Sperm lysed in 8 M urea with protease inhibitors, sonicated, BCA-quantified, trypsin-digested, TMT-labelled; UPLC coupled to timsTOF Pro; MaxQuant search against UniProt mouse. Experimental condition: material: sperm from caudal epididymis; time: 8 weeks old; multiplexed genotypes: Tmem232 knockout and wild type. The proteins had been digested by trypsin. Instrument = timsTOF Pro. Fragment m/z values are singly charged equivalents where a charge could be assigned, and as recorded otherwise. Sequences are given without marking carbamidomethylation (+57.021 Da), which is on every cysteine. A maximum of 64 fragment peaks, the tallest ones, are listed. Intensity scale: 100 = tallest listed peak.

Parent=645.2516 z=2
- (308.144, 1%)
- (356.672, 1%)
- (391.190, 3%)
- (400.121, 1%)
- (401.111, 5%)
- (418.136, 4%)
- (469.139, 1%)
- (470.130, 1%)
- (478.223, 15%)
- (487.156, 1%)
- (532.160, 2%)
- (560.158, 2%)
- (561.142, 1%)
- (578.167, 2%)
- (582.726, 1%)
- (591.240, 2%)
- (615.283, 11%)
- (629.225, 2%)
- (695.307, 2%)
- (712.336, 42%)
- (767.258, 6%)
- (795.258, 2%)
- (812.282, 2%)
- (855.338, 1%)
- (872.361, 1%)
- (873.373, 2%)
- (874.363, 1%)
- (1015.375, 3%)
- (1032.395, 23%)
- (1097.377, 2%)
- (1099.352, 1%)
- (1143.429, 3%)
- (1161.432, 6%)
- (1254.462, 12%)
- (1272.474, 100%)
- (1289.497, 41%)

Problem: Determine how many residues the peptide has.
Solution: The peptide has 10 residues.

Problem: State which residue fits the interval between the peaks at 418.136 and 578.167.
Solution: The difference is 160.031, which corresponds to cysteine (C) with carbamidomethylation, residue mass 160.031.

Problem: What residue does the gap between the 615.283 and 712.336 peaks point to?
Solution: The spacing comes out at 97.053. That corresponds to proline (P), residue mass 97.053.

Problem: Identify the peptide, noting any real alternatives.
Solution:
1. QECCPHSTDR (confidence 0.99)

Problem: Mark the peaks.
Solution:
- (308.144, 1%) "y5(2+)"
- (356.672, 1%) "y6(2+)"
- (391.190, 3%) "y3"
- (400.121, 1%) "b3-H2O"
- (401.111, 5%) "b3-NH3"
- (418.136, 4%) "b3"
- (469.139, 1%) "unknown"
- (470.130, 1%) "unknown"
- (478.223, 15%) "y4"
- (487.156, 1%) "unknown"
- (532.160, 2%) "unknown"
- (560.158, 2%) "b4-H2O"
- (561.142, 1%) "b4-NH3"
- (578.167, 2%) "b4"
- (582.726, 1%) "unknown"
- (591.240, 2%) "unknown"
- (615.283, 11%) "y5"
- (629.225, 2%) "unknown"
- (695.307, 2%) "y6-NH3"
- (712.336, 42%) "y6"
- (767.258, 6%) "unknown"
- (795.258, 2%) "b6-NH3"
- (812.282, 2%) "b6"
- (855.338, 1%) "y7-NH3"
- (872.361, 1%) "y7"
- (873.373, 2%) "unknown"
- (874.363, 1%) "unknown"
- (1015.375, 3%) "y8-NH3"
- (1032.395, 23%) "y8"
- (1097.377, 2%) "b9-H2O"
- (1099.352, 1%) "unknown"
- (1143.429, 3%) "y9-H2O"
- (1161.432, 6%) "y9"
- (1254.462, 12%) "unknown"
- (1272.474, 100%) "unknown"
- (1289.497, 41%) "prec"

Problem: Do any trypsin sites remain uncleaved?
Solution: No missed sites.